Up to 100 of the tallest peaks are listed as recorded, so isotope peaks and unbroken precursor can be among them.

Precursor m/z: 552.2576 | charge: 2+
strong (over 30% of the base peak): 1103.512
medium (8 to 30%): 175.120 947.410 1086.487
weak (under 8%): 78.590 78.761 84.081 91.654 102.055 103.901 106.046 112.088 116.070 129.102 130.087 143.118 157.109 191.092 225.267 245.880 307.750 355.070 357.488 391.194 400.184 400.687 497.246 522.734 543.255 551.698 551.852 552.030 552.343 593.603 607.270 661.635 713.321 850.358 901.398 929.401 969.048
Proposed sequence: RPGADSESER (99%)
Calculated monoisotopic mass: 1102.5003 Da; Intensity explained: 74%; Bonds covered: 6 of 9; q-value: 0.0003; Protein match: DUF885 domain-containing protein (SRIMR7_37235, A0ABY3ZEA7); Protein positions: 72-81; Species: Streptomyces rimosus; Precursor neutral mass: 1102.501 Da
Interpreted peaks: 175.120 y1 | 391.194 y3 | 607.270 y5 | 850.358 y8 | 947.410 y9 | 497.246 b5 | 713.321 b7 | 400.687 b8²⁺ | 929.401 b9 | 157.109 y1-H2O | 543.255 parent-H2O²⁺ | 1103.512 parent | 102.055 imm E | 112.088 imm R-NH3

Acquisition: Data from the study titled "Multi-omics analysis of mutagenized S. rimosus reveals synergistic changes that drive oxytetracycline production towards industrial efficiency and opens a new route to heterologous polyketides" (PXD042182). Species: Streptomyces rimosus subsp. rimosus. Conditions of this sample: material: cells. Proteolysis: trypsin. Note that the instrument was Q Exactive HF. The peak lists were processed by MaxQuant, which moves fragments of known charge to their 1+ m/z.